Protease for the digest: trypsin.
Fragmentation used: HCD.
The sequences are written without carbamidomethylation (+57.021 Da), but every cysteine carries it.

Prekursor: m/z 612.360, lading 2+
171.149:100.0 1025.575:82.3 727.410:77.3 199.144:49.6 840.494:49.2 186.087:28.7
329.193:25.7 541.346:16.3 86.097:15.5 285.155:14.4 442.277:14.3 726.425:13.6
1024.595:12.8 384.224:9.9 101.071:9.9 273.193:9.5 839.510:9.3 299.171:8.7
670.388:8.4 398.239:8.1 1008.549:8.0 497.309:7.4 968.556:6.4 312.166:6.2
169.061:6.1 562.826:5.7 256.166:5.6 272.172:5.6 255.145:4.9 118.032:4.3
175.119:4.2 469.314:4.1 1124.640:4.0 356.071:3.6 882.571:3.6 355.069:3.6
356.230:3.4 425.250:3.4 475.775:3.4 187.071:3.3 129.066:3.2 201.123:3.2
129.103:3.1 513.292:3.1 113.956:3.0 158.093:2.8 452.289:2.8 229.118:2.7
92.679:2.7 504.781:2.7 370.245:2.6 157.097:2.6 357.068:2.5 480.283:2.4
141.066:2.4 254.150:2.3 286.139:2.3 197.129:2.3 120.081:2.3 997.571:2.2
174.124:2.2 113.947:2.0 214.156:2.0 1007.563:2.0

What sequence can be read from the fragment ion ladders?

From precursor m/z 612.360 and charge 2+, the neutral mass comes to 1222.705 Da.

The y series is read from the C-terminus and starts from water plus a proton (19.018):
y1 175.119: +156.101 = R
y2 272.172: +97.053 = P
y3 329.193: +57.021 = G
y4 442.277: +113.084 = L/I
y5 541.346: +99.069 = V
y6 670.388: +129.042 = a gap consistent with E
y7 727.410: +57.022 = G
y8 840.494: +113.084 = L/I
y9 968.556: +128.062 = Q
y10 1025.575: +57.019 = G
y11 1124.640: +99.065 = V
The whole peptide (MH+) lies 99.07 above the last y ion, matching V

From the N-terminus, the b series, with one proton (1.007) as its origin:
b2 199.144: +198.137 = a gap consistent with V + V
b3 256.166: +57.022 = G
b4 384.224: +128.058 = Q
b5 497.309: +113.085 = L/I

Sequence with mass gaps: VVGQLG{129.042}VLGPR. Any L could be I.

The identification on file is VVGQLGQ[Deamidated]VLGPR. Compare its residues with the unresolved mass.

129.042: Q[Deamidated], 129.043 by calculation
Calculated mass 1222.703 Da; observed 1222.705 Da.

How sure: 99%
Peak annotations: 86.097 immonium L/I | 101.071 immonium Q | 129.103 internal-VG-28 | 157.097 internal-VG | 158.093 y1-17 | 171.149 a2 | 175.119 y1 | 186.087 internal-GQ | 187.071 internal-GQ[Deamidated] | 199.144 b2 | 201.123 internal-Q[Deamidated]V-28 | 229.118 internal-Q[Deamidated]V | 255.145 y2-17 | 256.166 b3 | 272.172 y2 | 285.155 internal-VGQ | 286.139 internal-GQ[Deamidated]V | 299.171 internal-GQL | 312.166 y3-17 | 329.193 y3 | 356.230 a4 | 384.224 b4 | 398.239 internal-VGQL | 425.250 y4-17 | 442.277 y4 | 469.314 a5 | 480.283 b5-17 | 497.309 b5 | 504.781 y10-17^2+ | 513.292 y10^2+ | 541.346 y5 | 562.826 y11^2+ | 670.388 y6 | 727.410 y7 | 840.494 y8 | 968.556 y9 | 1008.549 y10-17 | 1025.575 y10 | 1124.640 y11